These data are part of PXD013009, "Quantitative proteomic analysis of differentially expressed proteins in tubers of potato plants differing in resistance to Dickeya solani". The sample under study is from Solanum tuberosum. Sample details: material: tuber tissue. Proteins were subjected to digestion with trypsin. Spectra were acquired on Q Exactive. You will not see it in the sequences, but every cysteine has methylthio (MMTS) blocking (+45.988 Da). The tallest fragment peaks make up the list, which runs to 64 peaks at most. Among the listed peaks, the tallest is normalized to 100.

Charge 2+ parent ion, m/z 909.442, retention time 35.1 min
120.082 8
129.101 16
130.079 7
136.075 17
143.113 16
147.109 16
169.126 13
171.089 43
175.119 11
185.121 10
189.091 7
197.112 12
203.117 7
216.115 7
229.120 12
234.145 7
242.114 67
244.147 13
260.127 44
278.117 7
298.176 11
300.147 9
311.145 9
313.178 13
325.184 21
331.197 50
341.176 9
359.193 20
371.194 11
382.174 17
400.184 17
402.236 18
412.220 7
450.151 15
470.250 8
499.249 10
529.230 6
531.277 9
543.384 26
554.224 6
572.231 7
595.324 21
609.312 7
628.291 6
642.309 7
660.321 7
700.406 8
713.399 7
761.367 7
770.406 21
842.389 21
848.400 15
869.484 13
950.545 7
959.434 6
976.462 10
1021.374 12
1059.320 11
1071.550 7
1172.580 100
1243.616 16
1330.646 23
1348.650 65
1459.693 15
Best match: STAVESAPVQSTEEAPSK
How sure: 0.99
Other possibilities: n/a
Elemental formula: C75H124N20O32; Calculated monoisotopic mass: 1816.8691 Da; Share of listed intensity explained: 46%; Organism: Solanum tuberosum; Neutral mass: 1816.869 Da; Order not shown by the fragments: S1-A3, P8-V9, S17-K18
Assignments: 129.101 (y1-H2O), 229.120 (VE internal), 234.145 (y2), 242.114 (b3-H2O), 260.127 (b3), 325.184 (PVQ internal), 331.197 (y3), 359.193 (b4), 402.236 (y4), 412.220 (PVQS internal), 531.277 (y5), 628.291 (b7-H2O), 642.309 (y6-H2O), 660.321 (y6), 761.367 (y7), 848.400 (y8), 959.434 (y9-NH3), 976.462 (y9), 1172.580 (y11), 1243.616 (y12), 1330.646 (y13), 1459.693 (y14)